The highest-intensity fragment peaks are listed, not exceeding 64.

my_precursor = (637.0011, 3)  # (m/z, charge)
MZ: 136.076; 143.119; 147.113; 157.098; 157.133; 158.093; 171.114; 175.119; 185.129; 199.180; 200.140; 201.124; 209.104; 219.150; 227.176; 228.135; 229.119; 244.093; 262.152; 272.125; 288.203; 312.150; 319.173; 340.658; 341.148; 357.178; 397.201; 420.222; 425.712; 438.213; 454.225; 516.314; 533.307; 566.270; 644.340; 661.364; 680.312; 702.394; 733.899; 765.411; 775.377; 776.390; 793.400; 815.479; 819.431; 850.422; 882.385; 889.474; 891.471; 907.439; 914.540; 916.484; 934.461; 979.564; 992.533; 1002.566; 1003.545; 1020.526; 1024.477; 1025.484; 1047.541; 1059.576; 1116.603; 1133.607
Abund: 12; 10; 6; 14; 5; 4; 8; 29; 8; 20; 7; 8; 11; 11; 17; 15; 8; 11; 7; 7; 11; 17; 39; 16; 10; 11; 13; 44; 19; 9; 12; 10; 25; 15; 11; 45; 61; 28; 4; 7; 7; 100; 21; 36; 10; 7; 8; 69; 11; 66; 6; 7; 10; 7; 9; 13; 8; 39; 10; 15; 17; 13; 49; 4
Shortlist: {"HAGTAQGGLGGLLDQLTGSR": "confident, 99%"}
PTMs: none; Elemental formula: C79H133N27O28; Error: +0.1 ppm; Bonds covered: 16 of 19; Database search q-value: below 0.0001; Organism: Paracoccus denitrificans; Order not shown by the fragments: H1-A2, G3-A5
Ions assigned:
- y1, 175.12
- y2, 262.15
- y3, 319.17
- y4, 420.22
- y5, 533.31
- y6, 661.36
- y7, 776.39
- y8, 889.47
- y9, 1002.57
- y10, 1059.58
- y11, 1116.60
- b2, 209.10
- b5, 438.21
- b6, 566.27
- b7^2+, 312.15
- b8, 680.31
- b8^2+, 340.66
- b9, 793.40
- b9^2+, 397.20
- b10, 850.42
- b10^2+, 425.71
- b11, 907.44
- b11^2+, 454.23
- b12, 1020.53
- b13, 1133.61
- y1-NH3, 158.09
- y6-NH3, 644.34
- a12, 992.53
- internal GL-CO, 143.12
- internal GL, 171.11
- internal LL-CO, 199.18
- internal LD-CO, 201.12
- internal LL, 227.18
- internal GGL, 228.14
- internal LD, 229.12
- internal DQ, 244.09
- internal LDQ, 357.18

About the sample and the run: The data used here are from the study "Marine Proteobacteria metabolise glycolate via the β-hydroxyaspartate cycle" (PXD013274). Organism: Paracoccus denitrificans PD1222. Sample details: strain: PD1222; material: cells; time: mid-exponential phase; extract: SDS lysate, tryptic peptides (SP3). For digestion, trypsin was used. Which instrument? Q Exactive.